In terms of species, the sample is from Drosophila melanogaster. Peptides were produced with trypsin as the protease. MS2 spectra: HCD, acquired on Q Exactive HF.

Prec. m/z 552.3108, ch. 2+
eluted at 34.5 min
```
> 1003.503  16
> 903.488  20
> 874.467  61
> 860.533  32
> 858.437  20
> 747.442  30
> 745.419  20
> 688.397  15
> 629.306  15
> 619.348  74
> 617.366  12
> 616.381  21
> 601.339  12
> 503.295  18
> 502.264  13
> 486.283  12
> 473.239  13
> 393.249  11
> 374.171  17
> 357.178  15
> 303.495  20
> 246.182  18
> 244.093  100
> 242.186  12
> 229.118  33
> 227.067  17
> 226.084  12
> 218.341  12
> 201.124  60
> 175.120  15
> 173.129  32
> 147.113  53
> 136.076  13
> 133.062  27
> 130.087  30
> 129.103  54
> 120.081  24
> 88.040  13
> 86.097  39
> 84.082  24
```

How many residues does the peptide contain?
9 residues.

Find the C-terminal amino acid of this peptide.
Lysine, symbol K.

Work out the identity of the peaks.
147.113: y1 +K, 246.182: y2 +V, 393.249: y3 +F, 619.348: y5 +PE, 747.442: y6 +K, 860.533: y7 +L, 244.093: b2 +DQ, 357.178: b3 +L, 858.437: b7, 129.103: y1-H2O, 130.087: y1-NH3, 601.339: y5-H2O, 486.283: y8-NH3^2, 226.084: b2-H2O, 227.067: b2-NH3, 88.040: a1, 242.186: int(LK), 374.171: int(PEF), 473.239: int(PEFV), 502.264: int(KPEF), 84.082: immonium K-NH3, 86.097: immonium L/I, 120.081: immonium F

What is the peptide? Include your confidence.
DQLKPEFVK
Confidence: 0.99
Another precursor seems to contribute: VEEEINTLR/2 at m/z 551.79, with 175.120: y1, 229.118: b2, 503.295: y4, 616.381: y5, 745.419: y6, 874.467: y7, 1003.503: y8